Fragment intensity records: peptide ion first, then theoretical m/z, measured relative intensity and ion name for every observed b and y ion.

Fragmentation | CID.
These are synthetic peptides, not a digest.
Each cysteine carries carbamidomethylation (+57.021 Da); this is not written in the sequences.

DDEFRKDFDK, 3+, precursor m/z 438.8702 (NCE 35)
147.11 : 90 "y1"
231.06 : 202 "b2"
262.14 : 22 "y2"
262.62 : 22 "y4^2"
326.67 : 11 "y5^2"
332.14 : 22 "b5^2"
360.10 : 56 "b3"
396.19 : 56 "b6^2"
404.72 : 90 "y6^2"
409.21 : 202 "y3"
453.70 : 124 "b7^2"
478.25 : 505 "y7^2"
507.17 : 22 "b4"
524.24 : 157 "y4"
527.24 : 124 "b8^2"
542.77 : 1000 "y8^2"
584.75 : 910 "b9^2"
600.29 : 169 "y9^2"
652.33 : 22 "y5"
663.27 : 22 "b5"
791.37 : 22 "b6"

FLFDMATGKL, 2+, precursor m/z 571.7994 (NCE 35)
260.20 : 20 "y2"
261.16 : 290 "b2"
317.22 : 60 "y3"
408.23 : 60 "b3"
418.27 : 110 "y4"
441.72 : 60 "y8^2"
489.30 : 130 "y5"
498.27 : 50 "y9^2"
506.25 : 200 "b9^2"
523.26 : 80 "b4"
620.34 : 80 "y6"
654.30 : 110 "b5"
725.33 : 200 "b6"
735.37 : 190 "y7"
826.38 : 90 "b7"
882.44 : 1000 "y8"
883.40 : 370 "b8"
995.52 : 30 "y9"
1011.50 : 170 "b9"

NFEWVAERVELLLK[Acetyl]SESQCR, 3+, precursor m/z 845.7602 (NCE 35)
262.12 : 30 "b2"
275.62 : 10 "y4^2"
335.15 : 280 "y2"
391.16 : 30 "b3"
463.21 : 250 "y3"
468.71 : 70 "y7^2"
516.75 : 50 "b8^2"
525.26 : 60 "y8^2"
550.24 : 720 "y4"
566.28 : 20 "b9^2"
577.24 : 30 "b4"
581.80 : 60 "y9^2"
630.80 : 80 "b10^2"
638.34 : 50 "y10^2"
676.31 : 60 "b5"
679.28 : 460 "y5"
687.35 : 520 "b11^2"
702.86 : 10 "y11^2"
743.89 : 340 "b12^2"
747.35 : 30 "b6"
752.40 : 50 "y12^2"
766.31 : 1000 "y6"
800.43 : 390 "b13^2"
830.45 : 80 "y13^2"
876.39 : 170 "b7"
885.48 : 560 "b14^2"
894.97 : 40 "y14^2"
929.00 : 360 "b15^2"
930.49 : 160 "y15^2"
936.42 : 430 "y7"
980.02 : 80 "y16^2"
993.52 : 160 "b16^2"
1032.49 : 90 "b8"
1037.04 : 460 "b17^2"
1049.50 : 240 "y8"
1073.06 : 150 "y17^2"
1101.07 : 510 "b18^2"
1131.56 : 60 "b9"
1137.58 : 140 "y18^2"
1162.59 : 60 "y9"
1181.08 : 390 "b19^2"
1211.12 : 10 "y19^2"
1260.60 : 140 "b10"
1275.67 : 30 "y10"
1373.68 : 190 "b11"
1486.77 : 290 "b12"
1599.85 : 190 "b13"
1769.96 : 20 "b14"

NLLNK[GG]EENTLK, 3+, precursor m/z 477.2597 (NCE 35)
228.13 : 80 "b2"
341.22 : 30 "b3"
349.20 : 10 "b5^2"
367.19 : 20 "y6^2"
413.72 : 20 "b6^2"
455.26 : 10 "b4"
488.26 : 20 "y7^2"
535.27 : 20 "b8^2"
545.28 : 80 "y8^2"
601.82 : 1000 "y9^2"
604.33 : 60 "y5"
658.36 : 40 "y10^2"
733.37 : 20 "y6"

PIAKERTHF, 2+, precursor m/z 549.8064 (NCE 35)
211.14 : 100 "b2"
282.18 : 70 "b3"
303.15 : 60 "y2"
404.19 : 40 "y3"
409.22 : 30 "y6^2"
410.28 : 50 "b4"
444.74 : 400 "y7^2"
467.27 : 1000 "b8^2"
501.28 : 260 "y8^2"
539.32 : 20 "b5"
560.29 : 80 "y4"
689.34 : 230 "y5"
695.42 : 30 "b6"
796.47 : 40 "b7"
817.43 : 130 "y6"
888.47 : 430 "y7"
933.53 : 20 "b8"
1001.55 : 30 "y8"

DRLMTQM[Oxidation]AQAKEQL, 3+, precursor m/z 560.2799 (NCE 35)
260.16 : 20 "y2"
358.70 : 30 "y6^2"
373.19 : 30 "b6^2"
385.22 : 20 "b3"
389.20 : 30 "y3"
394.22 : 30 "y7^2"
446.70 : 170 "b7^2"
467.74 : 50 "y8^2"
482.22 : 150 "b8^2"
516.26 : 280 "b4"
517.30 : 160 "y4"
531.77 : 50 "y9^2"
546.25 : 150 "b9^2"
581.77 : 70 "b10^2"
582.29 : 130 "y10^2"
588.34 : 160 "y5"
617.31 : 30 "b5"
645.82 : 70 "b11^2"
704.35 : 30 "y12^2"
710.34 : 180 "b12^2"
716.39 : 120 "y6"
745.37 : 80 "b6"
774.37 : 1000 "b13^2"
787.43 : 80 "y7"
892.40 : 40 "b7"
934.47 : 20 "y8"
963.44 : 20 "b8"
1162.53 : 10 "b10"

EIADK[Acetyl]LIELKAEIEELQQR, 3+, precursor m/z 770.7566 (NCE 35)
243.13 : 70 "b2"
300.16 : 10 "b5^2"
303.18 : 190 "y2"
314.17 : 20 "b3"
356.70 : 30 "b6^2"
401.71 : 20 "y6^2"
413.24 : 70 "b7^2"
429.20 : 40 "b4"
431.24 : 450 "y3"
458.25 : 100 "y7^2"
477.76 : 10 "b8^2"
522.77 : 40 "y8^2"
534.30 : 20 "b9^2"
544.32 : 340 "y4"
558.29 : 30 "y9^2"
598.35 : 50 "b10^2"
599.30 : 40 "b5"
622.34 : 300 "y10^2"
633.87 : 50 "b11^2"
673.36 : 460 "y5"
678.88 : 270 "y11^2"
698.39 : 190 "b12^2"
712.39 : 70 "b6"
743.40 : 800 "y12^2"
754.93 : 160 "b13^2"
799.94 : 520 "y13^2"
802.41 : 610 "y6"
819.45 : 180 "b14^2"
825.47 : 120 "b7"
856.48 : 170 "y14^2"
883.97 : 380 "b15^2"
915.49 : 260 "y7"
940.52 : 240 "b16^2"
941.54 : 290 "y15^2"
954.51 : 80 "b8"
999.05 : 200 "y16^2"
1004.55 : 220 "b17^2"
1034.57 : 1000 "y17^2"
1044.53 : 90 "y8"
1067.60 : 150 "b9"
1068.58 : 180 "b18^2"
1091.11 : 20 "y18^2"
1115.57 : 60 "y9"
1195.69 : 30 "b10"
1266.73 : 20 "b11"
1395.77 : 80 "b12"
1508.86 : 20 "b13"

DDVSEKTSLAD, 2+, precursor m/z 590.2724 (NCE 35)
205.08 : 150 "y2"
231.06 : 60 "b2"
318.17 : 40 "y3"
330.13 : 240 "b3"
405.20 : 60 "y4"
417.16 : 130 "b4"
425.71 : 20 "y8^2"
431.69 : 10 "b8^2"
475.25 : 200 "y9^2"
488.24 : 140 "b9^2"
506.25 : 230 "y5"
523.75 : 730 "b10^2"
532.76 : 20 "y10^2"
546.20 : 150 "b5"
634.34 : 240 "y6"
674.30 : 70 "b6"
763.38 : 220 "y7"
775.35 : 80 "b7"
850.42 : 1000 "y8"
862.38 : 90 "b8"
949.48 : 110 "y9"
975.46 : 460 "b9"
1046.50 : 110 "b10"

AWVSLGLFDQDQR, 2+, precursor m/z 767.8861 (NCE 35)
258.12 : 100 "b2"
303.18 : 80 "y2"
357.19 : 60 "b3"
418.20 : 60 "y3"
444.22 : 40 "b4"
546.26 : 130 "y4"
557.31 : 120 "b5"
589.79 : 30 "y10^2"
614.33 : 70 "b6"
639.33 : 210 "y11^2"
661.29 : 410 "y5"
727.41 : 240 "b7"
732.37 : 60 "y12^2"
808.36 : 600 "y6"
874.48 : 160 "b8"
921.44 : 230 "y7"
978.46 : 1000 "y8"
989.51 : 80 "b9"
1091.55 : 160 "y9"
1117.57 : 70 "b10"
1178.58 : 400 "y10"
1232.59 : 80 "b11"
1277.65 : 90 "y11"
1360.65 : 60 "b12"

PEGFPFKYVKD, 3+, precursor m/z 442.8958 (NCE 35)
134.04 : 93 "y1"
227.10 : 233 "b2"
262.14 : 256 "y2"
262.64 : 116 "y4^2"
284.12 : 93 "b3"
326.69 : 163 "y5^2"
361.21 : 209 "y3"
400.22 : 140 "y6^2"
431.19 : 558 "b4"
448.75 : 349 "y7^2"
483.74 : 47 "b8^2"
522.28 : 23 "y8^2"
524.27 : 582 "y4"
528.25 : 302 "b5"
533.27 : 163 "b9^2"
550.79 : 1000 "y9^2"
597.32 : 279 "b10^2"
615.31 : 837 "y10^2"
652.37 : 302 "y5"
675.31 : 279 "b6"
799.43 : 47 "y6"
803.41 : 93 "b7"
896.49 : 70 "y7"
966.47 : 23 "b8"